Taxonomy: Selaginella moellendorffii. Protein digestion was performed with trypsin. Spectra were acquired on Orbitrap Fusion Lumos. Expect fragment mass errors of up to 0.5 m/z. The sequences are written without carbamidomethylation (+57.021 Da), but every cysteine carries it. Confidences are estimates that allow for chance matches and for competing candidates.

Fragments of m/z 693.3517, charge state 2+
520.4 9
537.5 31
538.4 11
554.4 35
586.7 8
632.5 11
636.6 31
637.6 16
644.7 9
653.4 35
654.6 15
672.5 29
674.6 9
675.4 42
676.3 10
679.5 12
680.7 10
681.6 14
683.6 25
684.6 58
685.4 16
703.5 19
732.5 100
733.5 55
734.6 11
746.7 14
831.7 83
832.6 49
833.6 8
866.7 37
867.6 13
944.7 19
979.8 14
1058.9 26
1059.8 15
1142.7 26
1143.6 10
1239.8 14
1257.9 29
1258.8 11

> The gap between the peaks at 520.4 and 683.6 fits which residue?
Gap 163.2: tyrosine (Y), residue mass 163.1.

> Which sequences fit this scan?
KDYLYAVEAADK, almost certain

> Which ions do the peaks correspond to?
520.4 is b4 | 632.5 is y6 | 683.6 is b5 | 684.6 is precursor-H2O++ | 703.5 is y7 | 866.7 is y8 | 867.6 is y8 M+1 | 979.8 is y9 | 1142.7 is y10 | 1143.6 is y10 M+1 | 1239.8 is b11 | 1257.9 is y11 | 1258.8 is y11 M+1

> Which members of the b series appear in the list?
b4, b5 and b11.

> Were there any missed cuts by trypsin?
1 left uncut: after K1.

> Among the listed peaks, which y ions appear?
y6, y7, y8, y9, y10 and y11.